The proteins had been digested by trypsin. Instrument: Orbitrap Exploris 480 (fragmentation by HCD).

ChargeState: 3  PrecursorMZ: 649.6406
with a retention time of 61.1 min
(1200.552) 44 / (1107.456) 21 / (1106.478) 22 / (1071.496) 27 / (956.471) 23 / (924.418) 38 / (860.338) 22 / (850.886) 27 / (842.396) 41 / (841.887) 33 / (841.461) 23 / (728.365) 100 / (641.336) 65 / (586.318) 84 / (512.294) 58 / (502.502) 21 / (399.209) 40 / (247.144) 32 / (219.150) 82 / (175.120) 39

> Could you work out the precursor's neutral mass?
Computed: 1945.900 Da. Method: (m/z − 1.00728) × 3.

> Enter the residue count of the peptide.
It has 16 residues.

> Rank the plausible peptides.
VFEENKEDDLSELSHR
Probability: 99%
Runners-up: none

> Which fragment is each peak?
| m/z | ion |
|---|---|
| 175.120 | y1 |
| 219.150 | a2 |
| 247.144 | b2 |
| 399.209 | y3 |
| 512.294 | y4 |
| 641.336 | y5 |
| 728.365 | y6 |
| 841.461 | y7 |
| 841.887 | y14-H2O²⁺ |
| 850.886 | y14²⁺ |
| 924.418 | y15²⁺ |
| 956.471 | y8 |
| 1071.496 | y9 |
| 1106.478 | b9 |
| 1200.552 | y10 |